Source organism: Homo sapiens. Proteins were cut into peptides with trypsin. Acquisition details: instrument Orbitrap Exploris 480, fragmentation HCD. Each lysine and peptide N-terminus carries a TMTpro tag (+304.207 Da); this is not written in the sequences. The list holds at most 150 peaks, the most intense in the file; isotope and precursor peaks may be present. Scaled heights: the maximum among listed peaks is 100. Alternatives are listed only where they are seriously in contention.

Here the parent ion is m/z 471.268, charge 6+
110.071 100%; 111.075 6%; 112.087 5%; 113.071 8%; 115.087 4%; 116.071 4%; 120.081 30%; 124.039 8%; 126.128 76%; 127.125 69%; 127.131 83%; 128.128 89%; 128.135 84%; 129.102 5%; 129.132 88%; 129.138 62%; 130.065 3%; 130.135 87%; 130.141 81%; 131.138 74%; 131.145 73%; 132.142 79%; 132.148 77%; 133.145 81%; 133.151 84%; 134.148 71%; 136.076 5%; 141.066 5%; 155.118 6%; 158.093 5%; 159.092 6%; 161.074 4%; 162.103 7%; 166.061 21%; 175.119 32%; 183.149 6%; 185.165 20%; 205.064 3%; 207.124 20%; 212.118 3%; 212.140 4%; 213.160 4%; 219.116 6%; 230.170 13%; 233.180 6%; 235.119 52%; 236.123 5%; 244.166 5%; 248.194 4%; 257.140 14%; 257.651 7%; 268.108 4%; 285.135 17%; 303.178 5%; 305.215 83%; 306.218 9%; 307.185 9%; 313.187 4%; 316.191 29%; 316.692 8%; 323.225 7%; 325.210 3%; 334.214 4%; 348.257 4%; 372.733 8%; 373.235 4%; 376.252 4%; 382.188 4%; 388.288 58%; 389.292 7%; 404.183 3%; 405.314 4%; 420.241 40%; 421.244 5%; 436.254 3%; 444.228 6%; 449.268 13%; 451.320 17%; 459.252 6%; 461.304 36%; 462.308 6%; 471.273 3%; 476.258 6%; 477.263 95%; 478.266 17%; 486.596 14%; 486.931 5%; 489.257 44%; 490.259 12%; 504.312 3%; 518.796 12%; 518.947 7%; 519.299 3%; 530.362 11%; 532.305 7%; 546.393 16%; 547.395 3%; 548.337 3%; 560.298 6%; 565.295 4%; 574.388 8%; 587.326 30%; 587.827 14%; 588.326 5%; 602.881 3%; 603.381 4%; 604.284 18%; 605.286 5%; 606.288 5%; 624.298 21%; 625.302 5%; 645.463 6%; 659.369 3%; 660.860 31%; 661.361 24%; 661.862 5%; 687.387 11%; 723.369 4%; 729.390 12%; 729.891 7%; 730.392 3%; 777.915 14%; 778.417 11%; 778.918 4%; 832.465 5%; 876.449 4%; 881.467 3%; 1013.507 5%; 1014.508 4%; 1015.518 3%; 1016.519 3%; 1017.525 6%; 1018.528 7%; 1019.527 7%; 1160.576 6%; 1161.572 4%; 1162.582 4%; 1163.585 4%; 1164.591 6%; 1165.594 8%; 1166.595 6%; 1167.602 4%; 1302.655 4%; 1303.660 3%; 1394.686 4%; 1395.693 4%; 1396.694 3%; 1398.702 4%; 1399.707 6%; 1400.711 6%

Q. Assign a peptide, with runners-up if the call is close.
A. {"N[+0.9840]GM[+15.9949]VLKPHFHKDWQR": 0.99}

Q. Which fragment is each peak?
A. 110.071 imm. H, 477.263 b2, 128.128 tag reporter, 129.132 tag reporter, 130.135 tag reporter, 128.135 tag reporter, 133.151 tag reporter, 305.215 cleaved tag, 127.131 tag reporter, 133.145 tag reporter, 130.141 tag reporter, 132.142 tag reporter, 132.148 tag reporter, 126.128 tag reporter, 131.138 tag reporter, 131.145 tag reporter, 134.148 tag reporter, 127.125 tag reporter, 129.138 tag reporter, 235.119 int(PH), 489.257 y3, 420.241 b1, 175.119 y1, 660.860 y7++, 120.081 imm. F, 587.326 y6++, 661.361 y7++ M+1, 624.298 b3, 207.124 int(PH-CO), 185.165 int(VL-CO), 604.284 y4, 478.266 b2 M+1, 285.135 int(HF), 546.393 int(LK), 257.140 int(HF-CO), 777.915 y9++, 486.596 y8+++, 587.827 y6++ M+1, 449.268 a2, 729.390 y8++, 518.796 y5++, 490.259 y3 M+1, 530.362 int(KP), 778.417 y9++ M+1, 306.218 cleaved tag M+1, 729.891 y8++ M+1, 518.947 y9+++, 459.252 b2-H2O, 560.298 b3-CH4SO, 111.075 imm. H M+1, 645.463 int(VLK), 159.092 imm. W, 606.288 b3-H2O, 588.326 y6++ M+2, 112.087 imm. R-NH3, 625.302 b3 M+1, 486.931 y8+++ M+1, 158.093 y1-NH3, 236.123 int(PH) M+1, 421.244 b1 M+1, 832.465 int(FHKD), 303.178 y2, 661.862 y7++ M+2, 605.286 y4 M+1, 213.160 int(VL), 382.188 int(PHF), 723.369 b4, 778.918 y9++ M+2, 205.064 int(GM[+15.9949]), 519.299 y5++ M+1, 548.337 int(KD), 547.395 int(LK) M+1, 659.369 b4-CH4SO, 730.392 y8++ M+2

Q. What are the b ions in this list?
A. b1, b2, b3 and b4.